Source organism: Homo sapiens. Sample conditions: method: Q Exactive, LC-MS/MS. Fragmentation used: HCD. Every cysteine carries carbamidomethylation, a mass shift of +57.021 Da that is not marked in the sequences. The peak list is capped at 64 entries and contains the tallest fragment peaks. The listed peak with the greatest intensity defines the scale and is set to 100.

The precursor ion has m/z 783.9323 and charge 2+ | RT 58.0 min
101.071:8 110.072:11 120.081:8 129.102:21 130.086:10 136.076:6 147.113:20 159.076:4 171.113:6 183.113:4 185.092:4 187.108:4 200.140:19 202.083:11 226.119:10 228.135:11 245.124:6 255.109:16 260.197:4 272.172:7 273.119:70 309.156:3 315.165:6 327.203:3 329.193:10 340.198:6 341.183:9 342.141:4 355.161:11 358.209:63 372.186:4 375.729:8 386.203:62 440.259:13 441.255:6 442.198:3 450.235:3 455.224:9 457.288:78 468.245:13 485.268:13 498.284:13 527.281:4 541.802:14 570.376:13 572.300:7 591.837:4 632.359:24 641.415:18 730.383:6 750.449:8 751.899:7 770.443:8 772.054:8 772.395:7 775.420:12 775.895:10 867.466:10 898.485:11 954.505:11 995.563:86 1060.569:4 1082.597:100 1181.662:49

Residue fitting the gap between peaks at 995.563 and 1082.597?
The gap comes to 87.034. The residue that fits is serine (S), residue mass 87.032.

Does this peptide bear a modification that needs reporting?
The answer is no.

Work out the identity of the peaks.
147.113 = y1 +K, 457.288 = y4 +PGR, 570.376 = y5 +L, 641.415 = y6 +A, 995.563 = y9 +PQE, 498.284 = y9++, 1082.597 = y10 +S, 541.802 = y10++, 1181.662 = y11 +V, 159.076 = b2 +AS, 273.119 = b3 +N, 386.203 = b4 +I, 485.268 = b5 +V, 572.300 = b6 +S, 129.102 = y1-H2O, 130.086 = y1-NH3, 440.259 = y4-NH3, 255.109 = b3-H2O, 468.245 = b5-NH3, 245.124 = a3, 358.209 = a4, 775.420 = precursor-NH3++, 185.092 = int(SP), 187.108 = int(VS), 200.140 = int(NI-CO), 202.083 = int(SN), 226.119 = int(PQ), 228.135 = int(NI), 315.165 = int(SNI), 327.203 = int(NIV), 355.161 = int(PQE), 101.071 = Q immonium

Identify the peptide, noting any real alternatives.
ASNIVSPQEALPGRK - confident

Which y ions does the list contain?
y1, y4, y5, y6, y9, y10 and y11.

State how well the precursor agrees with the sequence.
A theoretical m/z of 783.9336 puts the error at -1.6 ppm.

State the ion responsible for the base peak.
m/z 1082.597: y10, the last 10 residues (SPQEALPGRK), charge 1+.